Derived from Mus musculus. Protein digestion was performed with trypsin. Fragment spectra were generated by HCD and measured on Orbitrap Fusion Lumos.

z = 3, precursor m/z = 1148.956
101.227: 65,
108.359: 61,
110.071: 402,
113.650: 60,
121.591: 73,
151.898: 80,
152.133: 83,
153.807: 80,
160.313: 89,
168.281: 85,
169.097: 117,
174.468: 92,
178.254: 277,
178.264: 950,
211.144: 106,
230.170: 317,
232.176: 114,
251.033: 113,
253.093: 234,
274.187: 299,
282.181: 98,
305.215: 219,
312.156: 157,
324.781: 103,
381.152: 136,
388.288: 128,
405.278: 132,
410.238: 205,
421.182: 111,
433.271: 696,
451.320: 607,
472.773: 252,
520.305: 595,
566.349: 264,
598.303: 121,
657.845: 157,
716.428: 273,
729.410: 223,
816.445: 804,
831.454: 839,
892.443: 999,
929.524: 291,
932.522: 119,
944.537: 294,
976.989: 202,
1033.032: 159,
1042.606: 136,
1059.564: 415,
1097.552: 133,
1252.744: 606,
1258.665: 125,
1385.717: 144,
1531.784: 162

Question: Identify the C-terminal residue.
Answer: Lysine [K].

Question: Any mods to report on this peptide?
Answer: Yes, it carries a TMTpro tag on the N-terminus and a TMTpro tag on K26.

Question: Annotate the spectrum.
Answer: 451.320 (y1); 566.349 (y2); 729.410 (y3); 816.445 (y4); 929.524 (y5); 1042.606 (y6); 1252.744 (y8); 433.271 (b1); 520.305 (b2); 716.428 (b4); 831.454 (b5); 944.537 (b6); 1059.564 (b7); 1531.784 (b12); 892.443 (b14++); 1033.032 (b17++); 1258.665 (b21++); 1385.717 (b11-H2O); 405.278 (a1); 169.097 (int PA); 211.144 (int PL); 253.093 (int HD); 282.181 (int PAL); 312.156 (int PVD); 381.152 (int QHD); 410.238 (int PALQ); 421.182 (int HDPA); 110.071 (immonium H); 305.215 (whole tag)

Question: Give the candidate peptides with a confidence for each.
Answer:
1. [TMTpro]-QSPVDIDTATAQHDPALQPLLISYDK[TMTpro]	very high, 99%

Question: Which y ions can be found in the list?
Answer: y1, y2, y3, y4, y5, y6 and y8.

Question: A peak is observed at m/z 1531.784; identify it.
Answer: The peak at m/z 1531.784 is b12: the first 12 residues (QSPVDIDTATAQ), charge 1+.